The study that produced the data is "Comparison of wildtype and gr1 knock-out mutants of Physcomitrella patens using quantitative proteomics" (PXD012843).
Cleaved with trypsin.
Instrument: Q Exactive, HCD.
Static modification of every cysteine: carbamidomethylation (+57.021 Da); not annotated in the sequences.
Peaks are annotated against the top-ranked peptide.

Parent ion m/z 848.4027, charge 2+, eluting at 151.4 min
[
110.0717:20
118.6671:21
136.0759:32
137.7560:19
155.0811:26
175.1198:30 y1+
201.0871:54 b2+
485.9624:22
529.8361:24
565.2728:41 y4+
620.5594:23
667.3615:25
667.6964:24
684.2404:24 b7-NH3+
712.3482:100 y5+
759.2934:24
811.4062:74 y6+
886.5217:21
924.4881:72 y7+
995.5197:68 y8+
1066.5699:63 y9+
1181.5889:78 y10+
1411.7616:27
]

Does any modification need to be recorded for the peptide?
No, none to report.

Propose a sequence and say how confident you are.
AEANEDAALVFFNER (99%)

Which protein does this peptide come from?
CSC1-like protein ERD4 (LOC112289665, A9S3X9), residues 307 to 321.

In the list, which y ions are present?
y1, y4, y5, y6, y7, y8, y9 and y10.

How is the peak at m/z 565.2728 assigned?
The peak at m/z 565.2728 comes from y4+, that is, the last 4 residues (FNER), charge 1+.

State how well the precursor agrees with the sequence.
Theoretical m/z = 848.4023, thus error = +0.5 ppm.